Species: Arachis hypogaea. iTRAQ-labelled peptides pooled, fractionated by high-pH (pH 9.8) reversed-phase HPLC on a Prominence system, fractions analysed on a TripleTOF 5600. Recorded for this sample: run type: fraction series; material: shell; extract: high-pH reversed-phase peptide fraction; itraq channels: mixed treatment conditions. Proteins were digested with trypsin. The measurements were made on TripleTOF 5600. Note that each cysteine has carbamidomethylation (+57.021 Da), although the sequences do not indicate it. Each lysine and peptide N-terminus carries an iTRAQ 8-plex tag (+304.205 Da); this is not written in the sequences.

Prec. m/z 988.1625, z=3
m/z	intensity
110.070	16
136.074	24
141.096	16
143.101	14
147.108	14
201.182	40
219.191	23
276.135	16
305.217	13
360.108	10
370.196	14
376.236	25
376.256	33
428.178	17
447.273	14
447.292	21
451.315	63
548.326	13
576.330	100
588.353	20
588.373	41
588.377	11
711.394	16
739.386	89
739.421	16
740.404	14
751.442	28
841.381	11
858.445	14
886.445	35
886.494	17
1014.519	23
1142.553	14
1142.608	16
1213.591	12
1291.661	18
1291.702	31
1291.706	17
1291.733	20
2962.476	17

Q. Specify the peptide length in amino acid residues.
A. Its length is 20 residues.

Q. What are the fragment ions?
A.
b3 576.330
b4 739.386
y1 451.315
b5 886.445
b1 376.256
y8 1291.702
y3 751.442
imm. Y 136.074
b6 1014.519
b2 447.292
internal-PSNE 428.178
prec 2962.476
a4 711.394
internal-FQ 276.135
imm. H 110.070
a3 548.326
y2 588.377

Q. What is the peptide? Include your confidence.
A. AAEYFQQAVDEDPSNELYHK [secure]

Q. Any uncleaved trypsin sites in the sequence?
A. No missed cleavages.